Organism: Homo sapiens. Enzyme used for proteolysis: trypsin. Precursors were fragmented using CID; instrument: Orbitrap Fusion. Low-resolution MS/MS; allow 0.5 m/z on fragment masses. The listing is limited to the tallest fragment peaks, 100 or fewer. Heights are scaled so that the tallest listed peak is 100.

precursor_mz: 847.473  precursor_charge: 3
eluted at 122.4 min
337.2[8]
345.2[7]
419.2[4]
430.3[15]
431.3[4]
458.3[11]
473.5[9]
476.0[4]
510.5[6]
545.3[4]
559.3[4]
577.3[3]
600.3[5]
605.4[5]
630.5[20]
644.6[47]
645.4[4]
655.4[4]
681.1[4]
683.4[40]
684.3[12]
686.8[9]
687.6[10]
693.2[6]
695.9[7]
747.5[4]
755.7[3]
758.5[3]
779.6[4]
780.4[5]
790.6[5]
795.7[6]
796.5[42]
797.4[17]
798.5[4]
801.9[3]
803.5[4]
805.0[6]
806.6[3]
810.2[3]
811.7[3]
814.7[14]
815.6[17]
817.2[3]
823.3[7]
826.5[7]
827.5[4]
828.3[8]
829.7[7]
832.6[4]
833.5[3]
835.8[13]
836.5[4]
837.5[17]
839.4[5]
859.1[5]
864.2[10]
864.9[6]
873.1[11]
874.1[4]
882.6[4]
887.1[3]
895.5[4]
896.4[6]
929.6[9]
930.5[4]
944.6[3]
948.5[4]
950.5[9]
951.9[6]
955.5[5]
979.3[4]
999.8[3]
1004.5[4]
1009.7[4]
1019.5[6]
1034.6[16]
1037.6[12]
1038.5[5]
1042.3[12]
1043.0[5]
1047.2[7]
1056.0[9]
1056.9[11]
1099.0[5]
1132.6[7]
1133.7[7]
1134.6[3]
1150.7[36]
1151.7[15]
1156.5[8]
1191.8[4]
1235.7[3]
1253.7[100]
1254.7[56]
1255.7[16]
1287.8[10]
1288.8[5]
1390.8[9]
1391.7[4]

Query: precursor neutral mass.
It is 2539.397 Da, since (m/z − 1.00728) × 3 gives that value.

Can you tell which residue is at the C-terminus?
The residue is arginine (R).

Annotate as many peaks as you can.
ion	m/z
b1	345.2
y4	430.3
y4 M+1	431.3
b2	458.3
y6	600.3
b10 2+	644.6
b4	683.4
b4 M+1	684.3
y14 2+	695.9
b5	780.4
y8	796.5
y8 M+1	797.4
b14-H2O 2+	814.7
b6	837.5
b15-H2O 2+	864.2
b15 2+	873.1
y9	895.5
y19 2+	929.6
b7	950.5
b8	1037.6
b8 M+1	1038.5
y21 2+	1042.3
b19 2+	1056.0
b9	1150.7
b9 M+1	1151.7
y13	1253.7
y13 M+1	1254.7
b10	1287.8
b10 M+1	1288.8
y14	1390.8
y14 M+1	1391.7

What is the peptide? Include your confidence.
[+229.1629]-DIPQPGLSLHPSSSVPVGLPTGR
Certainty: high